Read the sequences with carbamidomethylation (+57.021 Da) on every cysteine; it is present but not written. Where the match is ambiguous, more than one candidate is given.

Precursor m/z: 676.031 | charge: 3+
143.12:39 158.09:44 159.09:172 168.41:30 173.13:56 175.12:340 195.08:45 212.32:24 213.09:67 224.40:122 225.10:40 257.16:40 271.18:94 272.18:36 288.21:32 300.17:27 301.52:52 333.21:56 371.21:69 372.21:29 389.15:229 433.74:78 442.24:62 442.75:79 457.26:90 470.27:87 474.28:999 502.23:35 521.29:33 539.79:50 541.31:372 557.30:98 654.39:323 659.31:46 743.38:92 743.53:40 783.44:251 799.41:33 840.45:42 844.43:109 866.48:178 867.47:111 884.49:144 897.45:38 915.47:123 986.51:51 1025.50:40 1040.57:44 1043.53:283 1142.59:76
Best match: RVDAVIETVGAATWSHSVK
Estimated confidence: almost certain
Calculated mass: 2025.0643 Da; Explained intensity: 50%; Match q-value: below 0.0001
Assigned peaks: 159.09 = imm W; 225.10 = int. SH; 333.21 = y(3); 371.21 = b(3); 433.74 = b(8)-H2O^2; 442.24 = b(4); 442.75 = b(8)^2; 470.27 = y(4); 541.31 = b(5); 557.30 = y(5); 654.39 = b(6); 743.38 = y(6); 783.44 = b(7); 844.43 = y(7); 866.48 = b(8)-H2O; 884.49 = b(8); 897.45 = y(8)-H2O; 915.47 = y(8); 986.51 = y(9); 1040.57 = b(10); 1043.53 = y(10); 1142.59 = y(11)

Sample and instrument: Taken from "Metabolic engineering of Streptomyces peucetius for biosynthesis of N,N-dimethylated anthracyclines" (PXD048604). The sample originates from Streptomyces peucetius subsp. caesius. Protein digestion was performed with trypsin. Measured on Q Exactive HF (HCD).